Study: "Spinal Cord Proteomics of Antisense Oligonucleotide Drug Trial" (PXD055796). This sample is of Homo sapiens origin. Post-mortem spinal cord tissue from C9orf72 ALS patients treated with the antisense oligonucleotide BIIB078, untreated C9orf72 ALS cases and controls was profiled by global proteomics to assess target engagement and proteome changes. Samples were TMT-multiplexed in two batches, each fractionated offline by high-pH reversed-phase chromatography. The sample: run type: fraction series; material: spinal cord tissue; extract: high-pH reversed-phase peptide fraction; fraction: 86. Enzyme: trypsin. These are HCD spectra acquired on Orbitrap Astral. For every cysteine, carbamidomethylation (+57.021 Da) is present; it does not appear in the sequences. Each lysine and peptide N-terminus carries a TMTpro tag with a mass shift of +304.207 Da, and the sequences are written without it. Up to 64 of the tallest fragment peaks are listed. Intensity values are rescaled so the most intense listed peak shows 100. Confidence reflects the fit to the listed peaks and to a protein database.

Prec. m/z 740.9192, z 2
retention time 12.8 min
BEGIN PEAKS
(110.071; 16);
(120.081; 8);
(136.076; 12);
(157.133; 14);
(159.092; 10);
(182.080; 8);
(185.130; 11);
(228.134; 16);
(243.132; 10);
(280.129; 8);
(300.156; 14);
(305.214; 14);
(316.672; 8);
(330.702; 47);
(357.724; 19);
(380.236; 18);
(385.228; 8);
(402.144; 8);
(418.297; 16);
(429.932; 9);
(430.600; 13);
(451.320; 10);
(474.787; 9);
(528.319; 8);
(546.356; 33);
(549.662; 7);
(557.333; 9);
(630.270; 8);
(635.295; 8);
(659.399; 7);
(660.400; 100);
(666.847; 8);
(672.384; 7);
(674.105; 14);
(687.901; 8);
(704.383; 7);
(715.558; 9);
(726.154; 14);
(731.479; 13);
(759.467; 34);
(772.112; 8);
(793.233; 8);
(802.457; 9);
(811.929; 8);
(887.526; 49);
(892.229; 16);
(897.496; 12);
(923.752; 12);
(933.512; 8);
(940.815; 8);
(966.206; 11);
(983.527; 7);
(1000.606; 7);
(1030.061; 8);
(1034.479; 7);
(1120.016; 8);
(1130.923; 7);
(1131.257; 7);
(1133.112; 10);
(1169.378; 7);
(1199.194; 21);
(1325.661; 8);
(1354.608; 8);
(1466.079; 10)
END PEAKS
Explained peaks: 136.076 (Y immonium), 182.080 (y1), 300.156 (int. ALD), 305.214 (whole tag), 418.297 (b1), 546.356 (b2), 660.400 (b3), 759.467 (b4), 887.526 (b5), 1000.606 (b6)
Likeliest peptide: LQNVQIALDY, probability 99%
Elemental formula: C61[13C]7H110N14[15N]2O20; Precursor error: -1.3 ppm; Share of listed intensity explained: 33%; Bonds covered: 7 of 9; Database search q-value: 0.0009; Peptide ends: one end was not made by the enzyme; Residues whose order the peaks leave open: A7-D9